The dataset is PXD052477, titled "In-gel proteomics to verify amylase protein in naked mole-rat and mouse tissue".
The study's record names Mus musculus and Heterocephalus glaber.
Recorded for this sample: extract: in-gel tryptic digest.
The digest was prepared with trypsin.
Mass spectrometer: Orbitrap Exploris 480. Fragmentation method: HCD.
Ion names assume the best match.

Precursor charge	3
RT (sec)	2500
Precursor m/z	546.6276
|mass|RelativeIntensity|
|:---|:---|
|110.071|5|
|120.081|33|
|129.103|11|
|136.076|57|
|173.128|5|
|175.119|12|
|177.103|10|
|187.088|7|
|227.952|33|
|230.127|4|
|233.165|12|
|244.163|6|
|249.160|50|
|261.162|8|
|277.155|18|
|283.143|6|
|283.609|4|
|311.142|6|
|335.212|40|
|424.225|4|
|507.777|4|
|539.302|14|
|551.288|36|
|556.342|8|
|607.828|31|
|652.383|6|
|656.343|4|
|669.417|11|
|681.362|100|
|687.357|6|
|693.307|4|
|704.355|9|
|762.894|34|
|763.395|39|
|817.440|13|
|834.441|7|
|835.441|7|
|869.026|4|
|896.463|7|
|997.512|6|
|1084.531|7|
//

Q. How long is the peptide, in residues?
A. Peptide length = 13 residues.

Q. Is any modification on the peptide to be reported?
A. Negative.

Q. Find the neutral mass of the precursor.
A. 1636.861 Da, which is the difference m/z − 1.00728 multiplied by 3.

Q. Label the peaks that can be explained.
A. 120.081 imm(F) | 136.076 imm(Y) | 175.119 y1 | 233.165 internal FL-CO | 249.160 a2 | 261.162 internal FL | 277.155 b2 | 283.143 internal YF-CO | 311.142 internal YF | 335.212 y5^2 | 424.225 b3 | 507.777 y8^2 | 539.302 y4-NH3 | 551.288 y9^2 | 607.828 y10^2 | 652.383 y5-NH3 | 669.417 y5 | 681.362 y11^2 | 762.894 y12^2 | 763.395 y12^2 13C | 896.463 y7-NH3 | 997.512 y8-NH3 | 1084.531 y9-NH3

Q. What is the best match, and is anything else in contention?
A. IYFLSTEDLPQRR (firm)

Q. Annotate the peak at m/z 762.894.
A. At m/z 762.894: y12^2, corresponding to the last 12 residues (YFLSTEDLPQRR), charge 2+.

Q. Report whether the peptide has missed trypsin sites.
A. Number missed: 1, directly after R12.